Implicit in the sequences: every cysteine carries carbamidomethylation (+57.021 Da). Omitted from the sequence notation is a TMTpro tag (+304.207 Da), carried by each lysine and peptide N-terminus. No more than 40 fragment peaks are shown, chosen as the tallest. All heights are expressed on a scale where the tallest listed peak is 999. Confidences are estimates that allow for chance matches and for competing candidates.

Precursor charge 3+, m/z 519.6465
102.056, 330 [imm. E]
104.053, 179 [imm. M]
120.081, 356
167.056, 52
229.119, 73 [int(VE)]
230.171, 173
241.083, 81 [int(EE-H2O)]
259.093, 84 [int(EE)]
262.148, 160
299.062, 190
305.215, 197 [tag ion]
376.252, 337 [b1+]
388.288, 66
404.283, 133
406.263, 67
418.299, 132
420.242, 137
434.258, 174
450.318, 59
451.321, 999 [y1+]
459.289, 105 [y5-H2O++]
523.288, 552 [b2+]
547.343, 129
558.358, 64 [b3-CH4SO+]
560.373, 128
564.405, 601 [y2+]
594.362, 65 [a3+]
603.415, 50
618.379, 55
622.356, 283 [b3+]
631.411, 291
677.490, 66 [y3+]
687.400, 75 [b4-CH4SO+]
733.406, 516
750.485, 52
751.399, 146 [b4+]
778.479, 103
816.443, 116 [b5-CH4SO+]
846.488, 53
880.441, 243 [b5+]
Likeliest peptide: AM[+15.9949]VEELLK [firm, 99%]
Modified residues: oxidation on M2
Formula: C57[13C]14H123N11[15N]4O20S
Bond coverage: 7 of 7
Stretches of unproven order: none

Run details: The origin of the sample is Arabidopsis thaliana. Sample details: material: seedlings; medium: MS solid medium. The protease here was trypsin. Instrument used: Q Exactive HF. Fragmentation used: HCD.